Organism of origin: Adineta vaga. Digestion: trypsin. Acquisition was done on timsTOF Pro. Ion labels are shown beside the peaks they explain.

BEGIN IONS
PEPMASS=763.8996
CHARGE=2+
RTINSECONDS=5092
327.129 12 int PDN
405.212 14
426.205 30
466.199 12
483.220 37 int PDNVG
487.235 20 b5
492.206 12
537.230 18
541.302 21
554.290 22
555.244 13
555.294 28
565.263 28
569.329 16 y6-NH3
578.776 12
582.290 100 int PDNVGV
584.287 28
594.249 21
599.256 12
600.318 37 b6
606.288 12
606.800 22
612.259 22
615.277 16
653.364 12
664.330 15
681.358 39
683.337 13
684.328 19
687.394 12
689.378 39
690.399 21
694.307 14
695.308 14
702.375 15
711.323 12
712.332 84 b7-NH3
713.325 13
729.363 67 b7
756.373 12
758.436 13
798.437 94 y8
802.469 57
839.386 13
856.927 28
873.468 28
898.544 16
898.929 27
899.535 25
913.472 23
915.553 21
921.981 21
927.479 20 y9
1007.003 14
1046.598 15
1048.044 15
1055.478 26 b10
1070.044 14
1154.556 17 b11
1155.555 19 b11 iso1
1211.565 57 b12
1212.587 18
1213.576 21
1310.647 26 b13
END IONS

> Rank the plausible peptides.
GMALNLEPDNVGVVV [very strong]

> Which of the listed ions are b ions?
b5, b6, b7, b10, b11, b12 and b13.

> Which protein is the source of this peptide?
ATP synthase subunit alpha (XAT740_LOCUS598, A0A813PQJ5, Adineta ricciae), residues 111 to 125 (shared; other genes: 9).

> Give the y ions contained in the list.
y8 and y9.